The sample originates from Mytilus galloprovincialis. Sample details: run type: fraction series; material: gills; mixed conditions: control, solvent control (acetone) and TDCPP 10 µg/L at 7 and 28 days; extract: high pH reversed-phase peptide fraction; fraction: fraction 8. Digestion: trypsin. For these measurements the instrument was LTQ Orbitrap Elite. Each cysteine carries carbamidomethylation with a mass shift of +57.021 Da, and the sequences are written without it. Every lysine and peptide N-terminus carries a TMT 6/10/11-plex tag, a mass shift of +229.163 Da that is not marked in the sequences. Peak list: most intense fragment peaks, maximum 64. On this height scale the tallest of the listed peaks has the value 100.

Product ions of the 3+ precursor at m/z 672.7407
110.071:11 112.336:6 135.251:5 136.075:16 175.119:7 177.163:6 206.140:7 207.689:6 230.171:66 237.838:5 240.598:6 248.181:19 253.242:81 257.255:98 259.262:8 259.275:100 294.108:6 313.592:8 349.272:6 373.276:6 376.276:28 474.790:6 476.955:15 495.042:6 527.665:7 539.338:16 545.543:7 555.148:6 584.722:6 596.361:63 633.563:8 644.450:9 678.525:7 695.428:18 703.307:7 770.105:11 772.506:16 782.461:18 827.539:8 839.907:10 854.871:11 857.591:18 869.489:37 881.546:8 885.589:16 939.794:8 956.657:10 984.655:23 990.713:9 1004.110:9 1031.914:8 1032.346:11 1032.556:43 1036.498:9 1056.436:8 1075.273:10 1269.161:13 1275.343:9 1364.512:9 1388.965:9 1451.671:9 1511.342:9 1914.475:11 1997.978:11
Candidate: KGQLVYSSVGYK, 0.99
Chemical formula: C85[13C]12H157N18[15N]3O24 | Theoretical neutral mass: 2015.2024 Da | Mass error: -1.1 ppm | Backbone bonds with an ion: 10 of 11 | Protein: Poly [ADP-ribose] polymerase (MGAL_10B060864, A0A8B6H758)
Assignments:
110.071 11 unknown
112.336 6 unknown
135.251 5 unknown
136.075 16 immonium Y
175.119 7 unknown
177.163 6 unknown
206.140 7 unknown
207.689 6 unknown
230.171 66 intact tag
237.838 5 unknown
240.598 6 unknown
248.181 19 unknown
253.242 81 unknown
257.255 98 unknown
259.262 8 unknown
259.275 100 unknown
294.108 6 unknown
313.592 8 unknown
349.272 6 unknown
373.276 6 unknown
376.276 28 y1
474.790 6 unknown
476.955 15 unknown
495.042 6 unknown
527.665 7 unknown
539.338 16 y2
545.543 7 unknown
555.148 6 unknown
584.722 6 unknown
596.361 63 y3
633.563 8 unknown
644.450 9 b2
678.525 7 unknown
695.428 18 y4
703.307 7 unknown
770.105 11 unknown
772.506 16 b3
782.461 18 y5
827.539 8 unknown
839.907 10 unknown
854.871 11 unknown
857.591 18 a4
869.489 37 y6
881.546 8 unknown
885.589 16 b4
939.794 8 unknown
956.657 10 unknown
984.655 23 b5
990.713 9 unknown
1004.110 9 unknown
1031.914 8 unknown
1032.346 11 unknown
1032.556 43 y7
1036.498 9 unknown
1056.436 8 unknown
1075.273 10 unknown
1269.161 13 unknown
1275.343 9 unknown
1364.512 9 unknown
1388.965 9 unknown
1451.671 9 unknown
1511.342 9 unknown
1914.475 11 unknown
1997.978 11 unknown